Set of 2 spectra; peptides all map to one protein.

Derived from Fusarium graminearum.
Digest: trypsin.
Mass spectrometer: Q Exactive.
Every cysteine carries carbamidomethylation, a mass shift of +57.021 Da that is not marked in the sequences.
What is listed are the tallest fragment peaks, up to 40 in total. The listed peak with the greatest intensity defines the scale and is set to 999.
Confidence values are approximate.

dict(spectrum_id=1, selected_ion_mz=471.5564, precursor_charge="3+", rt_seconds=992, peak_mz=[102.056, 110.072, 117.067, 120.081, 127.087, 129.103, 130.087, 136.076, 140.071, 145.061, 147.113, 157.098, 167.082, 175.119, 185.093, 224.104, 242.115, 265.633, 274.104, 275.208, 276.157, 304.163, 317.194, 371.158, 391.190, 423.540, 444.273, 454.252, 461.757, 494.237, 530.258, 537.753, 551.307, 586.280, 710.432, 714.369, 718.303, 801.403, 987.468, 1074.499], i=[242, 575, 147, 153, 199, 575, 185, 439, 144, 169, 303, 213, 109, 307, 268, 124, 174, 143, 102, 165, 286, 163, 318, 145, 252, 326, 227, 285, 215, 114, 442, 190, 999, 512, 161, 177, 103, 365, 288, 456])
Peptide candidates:
  SGPPSGESYPHAAR 99%
Peaks accounted for:
102.056 → immonium E
110.072 → immonium H
117.067 → a2+
136.076 → immonium Y
145.061 → b2+
157.098 → int(PS-CO)
167.082 → int(PS-H2O)
175.119 → y1+
185.093 → int(PS)
224.104 → b3-H2O+
242.115 → b3+
274.104 → int(SGE)
276.157 → y5++
317.194 → y3+
371.158 → int(PSGE)
391.190 → y11+++
423.540 → y12+++
454.252 → y4+
494.237 → y9++
537.753 → y10++
551.307 → y5+
586.280 → y11++
714.369 → y6+
801.403 → y7+
987.468 → y9+
1074.499 → y10+

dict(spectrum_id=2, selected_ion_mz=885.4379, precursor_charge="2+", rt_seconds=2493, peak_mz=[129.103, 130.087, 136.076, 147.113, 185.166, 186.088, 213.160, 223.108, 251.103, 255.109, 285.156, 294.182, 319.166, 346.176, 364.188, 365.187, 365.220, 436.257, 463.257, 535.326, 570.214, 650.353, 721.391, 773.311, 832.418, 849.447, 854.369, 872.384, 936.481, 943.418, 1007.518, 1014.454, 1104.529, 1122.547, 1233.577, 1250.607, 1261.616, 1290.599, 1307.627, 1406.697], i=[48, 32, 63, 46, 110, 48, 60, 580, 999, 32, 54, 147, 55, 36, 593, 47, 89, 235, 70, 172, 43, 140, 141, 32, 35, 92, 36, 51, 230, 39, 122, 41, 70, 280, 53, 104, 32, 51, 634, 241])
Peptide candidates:
  SYIVGQS(fo)ASQADVAAFK 90%
Peaks accounted for:
129.103 → y1-H2O+
130.087 → y1-NH3+
136.076 → immonium Y
147.113 → y1+
185.166 → int(IV-CO)
186.088 → int(GQ)
213.160 → int(IV)
223.108 → a2+
251.103 → b2+
285.156 → int(VGQ)
294.182 → y2+
346.176 → b3-H2O+
364.188 → b3+
365.220 → y3+
436.257 → y4+
463.257 → b4+
535.326 → y5+
650.353 → y6+
721.391 → y7+
832.418 → y8-NH3+
849.447 → y8+
936.481 → y9+
1007.518 → y10+
1104.529 → y11-H2O+
1122.547 → y11+
1233.577 → y12-NH3+
1250.607 → y12+
1290.599 → y13-NH3+
1307.627 → y13+
1406.697 → y14+

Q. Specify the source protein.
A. Elongation factor 1-beta (FUG_LOCUS257877, A0A2H3FTD3, Gibberella zeae).

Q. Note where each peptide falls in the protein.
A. SYIVGQSASQADVAAFK (23-39), SGPPSGESYPHAAR (42-55).

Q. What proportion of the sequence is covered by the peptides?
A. 31 of its 234 residues (13%).